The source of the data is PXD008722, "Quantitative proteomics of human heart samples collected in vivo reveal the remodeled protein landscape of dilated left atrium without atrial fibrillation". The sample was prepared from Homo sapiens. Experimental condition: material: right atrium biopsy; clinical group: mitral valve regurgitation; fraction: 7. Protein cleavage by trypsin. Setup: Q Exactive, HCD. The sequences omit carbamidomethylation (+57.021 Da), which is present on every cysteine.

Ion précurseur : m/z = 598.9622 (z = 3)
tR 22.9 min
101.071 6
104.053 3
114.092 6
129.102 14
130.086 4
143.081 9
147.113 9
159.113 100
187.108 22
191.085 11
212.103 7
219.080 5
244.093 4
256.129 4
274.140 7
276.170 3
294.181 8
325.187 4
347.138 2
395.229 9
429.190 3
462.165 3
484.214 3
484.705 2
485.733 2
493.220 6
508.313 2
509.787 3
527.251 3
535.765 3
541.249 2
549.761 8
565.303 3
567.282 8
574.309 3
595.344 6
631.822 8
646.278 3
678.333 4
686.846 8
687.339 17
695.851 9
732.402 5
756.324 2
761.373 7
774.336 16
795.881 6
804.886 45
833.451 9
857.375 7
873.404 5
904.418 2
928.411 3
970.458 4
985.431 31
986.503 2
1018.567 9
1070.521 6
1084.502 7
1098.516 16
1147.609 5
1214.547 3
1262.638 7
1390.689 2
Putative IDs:
1. SVSMQDEGKTHSITFK: confident
Mods: none | Theoretical neutral mass: 1793.8618 Da | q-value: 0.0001 | Measured neutral mass: 1793.865 Da | Residues the ladder does not order: S1-V2, G8-K9
Interpreted peaks:
101.07,imm. Q
104.05,imm. M
129.10,y1-H2O
130.09,y1-NH3
147.11,y1
159.11,a2
187.11,b2
191.09,internal SM-CO
219.08,internal SM
244.09,internal QD
256.13,b3-H2O
274.14,b3
276.17,y2-H2O
294.18,y2
347.14,internal SMQ
395.23,y3
462.17,internal SMQD
508.31,y4
509.79,y9^2
565.30,y10-H2O^2
574.31,y10^2
595.34,y5
631.82,y11^2
686.85,y12-H2O^2
687.34,y12-NH3^2
695.85,y12^2
732.40,y6
761.37,y13^2
795.88,y14-H2O^2
804.89,y14^2
833.45,y7
1018.57,y9
1147.61,y10
1262.64,y11
1390.69,y12